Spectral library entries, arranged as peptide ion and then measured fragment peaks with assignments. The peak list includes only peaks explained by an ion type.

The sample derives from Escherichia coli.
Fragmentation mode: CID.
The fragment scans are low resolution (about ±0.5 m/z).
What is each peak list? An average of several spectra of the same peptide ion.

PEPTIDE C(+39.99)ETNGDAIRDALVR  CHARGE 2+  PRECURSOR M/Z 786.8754
• 457.40|100 = y8^2
• 1115.30|51 = b10
• 778.20|37 = precursor-H2O^2
• 651.00|27 = y12^2
• 1116.40|24 = b10+i
• 1398.50|15 = b13
• 1399.50|10 = b13+i
• 712.40|8 = y6-NH3
• 573.30|8 = y5
• 1299.40|7 = b12
• 1300.40|4 = b12+i
• 1186.30|4 = b11
• 713.40|4 = y6-NH3+i
• 896.50|3 = y8-NH3
• 1098.30|3 = b10-NH3
• 711.30|3 = y6-H2O
• 574.40|2 = y5+i
• 545.10|2 = b5
• 660.20|2 = b6
• 1370.50|2 = a13
• 1187.30|2 = b11+i
• 731.20|2 = b7
• 543.30|2 = y10^2
Match confidence: 0.99

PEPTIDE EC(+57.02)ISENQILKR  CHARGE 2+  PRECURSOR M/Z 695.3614
• 686.50|100 = precursor-H2O^2
• 987.50|9 = y8
• 631.00|7 = y10^2
• 771.40|6 = y6
• 988.50|4 = y8+i
• 551.00|4 = y9^2
• 416.30|3 = y3
• 494.40|3 = y8^2
• 772.50|2 = y6+i
• 900.50|2 = y7
• 272.00|2 = b2-H2O
• 529.40|2 = y4
• 303.20|2 = y2
• 290.00|1 = b2
Match confidence: 0.99

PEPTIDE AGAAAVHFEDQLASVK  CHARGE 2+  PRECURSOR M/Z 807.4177
• 1173.60|100 = y10
• 1036.50|57 = y9
• 1174.50|47 = y10+i
• 969.30|40 = b10
• 645.30|33 = y6
• 578.30|30 = b7
• 587.50|27 = y10^2
• 1037.50|26 = y9+i
• 889.40|25 = y8
• 725.50|22 = b8 or b15-H2O^2
• 1272.60|18 = y11
• 1281.60|17 = b13
• 970.40|15 = b10+i
• 342.10|12 = b5
• 637.00|12 = y11^2
• 760.50|11 = y7
• 1210.60|11 = b12
• 672.50|10 = y12^2
• 1097.50|9 = b11
• 441.20|9 = b6
• 890.60|9 = y8+i
• 1273.50|9 = y11+i
• 646.40|8 = y6+i
• 1282.60|8 = b13+i
• 1449.70|7 = b15-H2O
• 333.30|7 = y3
• 1368.60|6 = b14
• 579.30|6 = b7+i
• 798.30|6 = precursor-H2O^2
• 1343.60|6 = y12
• 404.30|5 = y4
• 1350.70|5 = b14-H2O
• 1155.50|5 = y10-H2O
• 550.20|5 = a7
• 605.80|5 = b12^2
• 413.20|5 = a6
Match confidence: 0.99